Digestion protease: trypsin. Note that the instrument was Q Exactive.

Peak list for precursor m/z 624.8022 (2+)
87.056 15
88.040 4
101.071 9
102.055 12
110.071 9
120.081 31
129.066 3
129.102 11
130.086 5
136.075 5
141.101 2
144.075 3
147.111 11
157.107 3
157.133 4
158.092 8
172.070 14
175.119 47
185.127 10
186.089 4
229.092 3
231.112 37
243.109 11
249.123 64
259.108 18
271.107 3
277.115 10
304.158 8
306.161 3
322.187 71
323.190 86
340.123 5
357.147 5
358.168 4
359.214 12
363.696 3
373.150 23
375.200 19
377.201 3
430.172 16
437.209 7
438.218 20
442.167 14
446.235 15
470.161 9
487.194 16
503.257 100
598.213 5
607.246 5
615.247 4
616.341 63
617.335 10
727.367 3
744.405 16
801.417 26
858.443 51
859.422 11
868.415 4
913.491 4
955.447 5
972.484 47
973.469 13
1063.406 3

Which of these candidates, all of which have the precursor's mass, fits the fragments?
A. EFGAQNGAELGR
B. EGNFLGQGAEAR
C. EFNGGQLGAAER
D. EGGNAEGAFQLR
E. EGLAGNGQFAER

C, namely EFNGGQLGAAER. Matched ions (b and y): 3 for A, 5 for B, 11 for C, 4 for D and 3 for E.

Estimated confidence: 99%
Assigned peaks:
Imm-N 87.056
Imm-Q 101.071
a1 102.055
Imm-F 120.081
internal GA 129.066
internal NG-CO 144.075
y1-H2O 157.107
y1-NH3 158.092
internal NG 172.070
y1 175.119
internal GQ 186.089
internal NGG 229.092
internal GGQ 243.109
a2 249.123
b2-H2O 259.108
b2 277.115
y2 304.158
y3-NH3 358.168
y7-H2O++ 363.696
b3-H2O 373.150
y3 375.200
b4-H2O 430.172
y4 446.235
b5-H2O 487.194
y5 503.257
b6-H2O 615.247
y6 616.341
y7-NH3 727.367
y7 744.405
y8 801.417
y9 858.443
y10-NH3 955.447
y10 972.484